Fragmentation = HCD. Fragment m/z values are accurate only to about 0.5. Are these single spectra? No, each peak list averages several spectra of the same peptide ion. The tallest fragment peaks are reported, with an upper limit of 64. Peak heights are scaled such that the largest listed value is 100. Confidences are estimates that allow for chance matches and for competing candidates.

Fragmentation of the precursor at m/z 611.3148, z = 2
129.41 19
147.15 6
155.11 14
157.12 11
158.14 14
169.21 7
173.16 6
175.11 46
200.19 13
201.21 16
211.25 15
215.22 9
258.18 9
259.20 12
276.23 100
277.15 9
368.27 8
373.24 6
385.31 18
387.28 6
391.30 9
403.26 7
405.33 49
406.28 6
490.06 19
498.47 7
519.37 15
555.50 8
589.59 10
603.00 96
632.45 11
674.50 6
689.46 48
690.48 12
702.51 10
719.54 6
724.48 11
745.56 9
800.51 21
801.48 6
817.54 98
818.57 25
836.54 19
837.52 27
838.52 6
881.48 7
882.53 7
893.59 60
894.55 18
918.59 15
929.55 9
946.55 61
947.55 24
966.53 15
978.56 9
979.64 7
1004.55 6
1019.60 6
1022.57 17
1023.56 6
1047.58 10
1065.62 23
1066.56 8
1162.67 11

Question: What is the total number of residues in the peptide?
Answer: Number of residues: 10.

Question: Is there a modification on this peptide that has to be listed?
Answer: No, there is none to report.

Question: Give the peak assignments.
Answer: y1 175.11, y2 276.23, y3 405.33, y6 724.48, y7 837.52, y8 966.53, y9 1065.62, b3 385.31, b4 498.47, b5 555.50, b6 702.51, b7 817.54, b8 946.55, b9 1047.58, y1-H2O 157.12, y1-NH3 158.14, y2-H2O 258.18, y2-NH3 259.20, y3-H2O 387.28, b3-NH3 368.27, b7-NH3 800.51, b8-NH3 929.55, a6 674.50, a8 918.59, a9 1019.60, y3 isotope 406.28, b7-NH3 isotope 801.48, b7 isotope 818.57, y7 isotope 838.52, b8 isotope 947.55, y9 isotope 1066.56

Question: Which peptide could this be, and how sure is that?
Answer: RVEIGFDETR
Assignment confidence: 99%
Lower-ranked matches: n/a

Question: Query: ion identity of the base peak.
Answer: The signal at m/z 276.23 corresponds to y2, namely the last 2 residues (TR), charge 1+.

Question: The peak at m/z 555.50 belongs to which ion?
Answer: The signal at m/z 555.50 is annotated b5: the first 5 residues (RVEIG), charge 1+.

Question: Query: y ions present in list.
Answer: y1, y2, y3, y6, y7, y8 and y9.